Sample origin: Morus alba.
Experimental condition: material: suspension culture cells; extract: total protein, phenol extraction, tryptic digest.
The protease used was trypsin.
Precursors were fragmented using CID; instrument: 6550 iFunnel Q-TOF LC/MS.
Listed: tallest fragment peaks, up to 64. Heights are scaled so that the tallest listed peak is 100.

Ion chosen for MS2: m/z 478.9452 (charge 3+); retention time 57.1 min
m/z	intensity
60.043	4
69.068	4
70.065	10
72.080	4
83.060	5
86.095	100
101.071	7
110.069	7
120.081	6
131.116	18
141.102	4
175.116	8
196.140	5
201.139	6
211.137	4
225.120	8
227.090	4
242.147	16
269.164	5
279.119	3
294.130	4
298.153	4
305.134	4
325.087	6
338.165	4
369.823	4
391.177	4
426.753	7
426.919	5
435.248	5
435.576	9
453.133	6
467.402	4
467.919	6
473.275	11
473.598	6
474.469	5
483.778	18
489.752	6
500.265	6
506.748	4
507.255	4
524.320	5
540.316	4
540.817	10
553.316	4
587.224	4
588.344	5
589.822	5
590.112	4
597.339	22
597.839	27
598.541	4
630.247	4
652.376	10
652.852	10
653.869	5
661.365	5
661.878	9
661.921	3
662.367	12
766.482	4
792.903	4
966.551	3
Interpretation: IQNLNSLQHVLR (very high, 99%)
Modified residues: none
Calculated monoisotopic mass: 1433.8103 Da
Precursor error: +2.4 ppm
Matched intensity: 54%
Bond coverage: 8 of 11
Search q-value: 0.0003
Precursor neutral mass: 1433.814 Da
Residues whose order the peaks leave open: S6-L7, H9-L11
Annotation:
175.12 y1
524.32 y4
652.38 y5
426.75 y7²⁺
966.55 y8
483.78 y8²⁺
540.32 y9²⁺
597.34 y10²⁺
661.37 y11²⁺
242.15 b2
588.34 y10-H2O²⁺
652.85 y11-NH3²⁺
225.12 b2-NH3
473.28 precursor-NH3³⁺
60.04 immonium S
72.08 immonium V
86.10 immonium L/I
101.07 immonium Q
110.07 immonium H
597.84 y10²⁺ isotope